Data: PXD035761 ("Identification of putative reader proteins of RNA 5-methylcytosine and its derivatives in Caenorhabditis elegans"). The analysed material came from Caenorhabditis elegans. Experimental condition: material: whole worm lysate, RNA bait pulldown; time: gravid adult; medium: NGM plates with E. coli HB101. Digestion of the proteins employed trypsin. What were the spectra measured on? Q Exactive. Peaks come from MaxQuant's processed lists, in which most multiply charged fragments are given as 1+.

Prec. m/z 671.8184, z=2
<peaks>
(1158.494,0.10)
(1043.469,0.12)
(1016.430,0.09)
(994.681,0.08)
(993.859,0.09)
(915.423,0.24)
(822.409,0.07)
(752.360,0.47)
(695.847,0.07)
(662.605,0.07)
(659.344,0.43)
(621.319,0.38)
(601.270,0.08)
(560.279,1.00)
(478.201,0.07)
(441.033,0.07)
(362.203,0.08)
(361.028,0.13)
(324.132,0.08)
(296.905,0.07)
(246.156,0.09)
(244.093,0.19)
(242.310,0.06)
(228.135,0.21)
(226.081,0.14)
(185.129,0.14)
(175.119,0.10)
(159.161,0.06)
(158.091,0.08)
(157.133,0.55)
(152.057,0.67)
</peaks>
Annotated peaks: 362.20: y3 +SQK, 621.32: y6 +TAS, 752.36: y7 +M, 915.42: y8 +Y, 185.13: b2 +AL, 157.13: a2
Call: ALDQYMTASSQK
Confidence: 0.99
Molecular formula: C56H91N15O21S | Error: -0.9 ppm | Share of listed intensity explained: 31% | Bond coverage: 5 of 11 | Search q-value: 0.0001 | Organism: Caenorhabditis elegans | Measured neutral mass: 1341.622 Da | Order not shown by the fragments: A1-L2, D3-Q4, T7-S9, S10-K12